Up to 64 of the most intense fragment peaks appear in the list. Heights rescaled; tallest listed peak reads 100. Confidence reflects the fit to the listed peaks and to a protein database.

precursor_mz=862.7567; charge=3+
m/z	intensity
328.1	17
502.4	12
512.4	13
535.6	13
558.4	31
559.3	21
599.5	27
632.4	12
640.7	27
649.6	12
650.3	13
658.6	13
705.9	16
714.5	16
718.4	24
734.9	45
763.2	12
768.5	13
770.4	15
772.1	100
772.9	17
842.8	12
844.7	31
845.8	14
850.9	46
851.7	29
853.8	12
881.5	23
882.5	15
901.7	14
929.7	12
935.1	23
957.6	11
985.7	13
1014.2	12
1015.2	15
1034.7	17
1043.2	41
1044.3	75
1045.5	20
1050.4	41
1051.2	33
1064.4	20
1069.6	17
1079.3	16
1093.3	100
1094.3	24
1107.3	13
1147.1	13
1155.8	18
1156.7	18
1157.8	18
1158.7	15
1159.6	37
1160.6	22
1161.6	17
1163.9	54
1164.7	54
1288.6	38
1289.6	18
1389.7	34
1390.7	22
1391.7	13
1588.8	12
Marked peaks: 502.4 (y4) | 535.6 (b10²⁺) | 558.4 (b5) | 599.5 (b11²⁺) | 714.5 (b13²⁺) | 718.4 (y6) | 770.4 (b7) | 772.1 (b14²⁺) | 851.7 (y14²⁺) | 853.8 (b15²⁺) | 881.5 (y7) | 882.5 (y7 13C) | 935.1 (b16²⁺) | 957.6 (y16-H2O²⁺) | 985.7 (b17²⁺) | 1015.2 (y17²⁺) | 1043.2 (b18²⁺) | 1069.6 (b10) | 1079.3 (y18²⁺) | 1159.6 (y9) | 1160.6 (y9 13C) | 1163.9 (b20²⁺) | 1288.6 (y10) | 1289.6 (y10 13C) | 1389.7 (y11) | 1390.7 (y11 13C) | 1588.8 (y13)
Leading candidate: RATTKPDDLAQTEDYYTDLELK, very high
Molecular formula: C112H176N28O42; Mass error: -0.5 ppm; Matched intensity: 44%; Bonds covered: 15 of 21; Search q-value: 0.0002; Measured neutral mass: 2585.248 Da; Order taken from the database: R1-T4, P6-D7, L19-E20, L21-K22

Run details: Recorded for this sample: run type: fraction series; organism: Methanosaeta and Candidatus Velamenicoccus archaeovorus (enrichment culture); material: cells; medium: methanogenic medium with limonene as carbon source; extract: 10 000 S pellet (10kS cells); fraction: gel slice 04. Digestion protease: trypsin. The peptide ions were fragmented by CID; the mass spectrometer was LTQ Orbitrap Velos. Low-resolution MS/MS; allow 0.5 m/z on fragment masses.